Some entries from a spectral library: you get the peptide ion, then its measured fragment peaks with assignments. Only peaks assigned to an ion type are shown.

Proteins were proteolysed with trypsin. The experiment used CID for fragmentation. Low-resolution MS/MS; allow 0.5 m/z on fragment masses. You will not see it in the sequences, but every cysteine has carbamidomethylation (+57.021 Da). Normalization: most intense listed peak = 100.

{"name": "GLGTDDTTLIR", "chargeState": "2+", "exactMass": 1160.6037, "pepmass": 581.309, "mz_values": [992.3,991.2,834.2,833.2,718.2,603.2,572.3,496.2,487.2,288.1], "intensity_values": [8.1,15.2,8.5,13.1,8.4,5.3,100.0,20.7,14.1,6.0], "annotation": ["y9 isotope","y9","y7 isotope","y7","y6","y5","parent-H2O++","y9++","y9-H2O++","y2"]}
Conf.: very strong

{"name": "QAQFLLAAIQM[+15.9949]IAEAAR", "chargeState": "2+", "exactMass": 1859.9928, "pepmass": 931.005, "mz_values": [1161.1,1160.2,1090.3,1089.3,1018.3,956.2,922.0,906.1,905.2,843.2,777.1,773.2,772.1,755.3,701.1,630.1,517.1,446.0,317.0], "intensity_values": [29.6,57.5,35.4,71.1,29.1,22.2,42.3,42.4,100.0,42.6,33.8,16.0,33.5,17.2,20.9,31.3,34.7,48.7,24.6], "annotation": ["y11 isotope","y11","y10 isotope","y10","y9","b9","parent-H2O++","y8 isotope","y8","b8","y7","b7 isotope","b7","b7-NH3","b6","y6","y5","y4","y3"]}
Conf.: very strong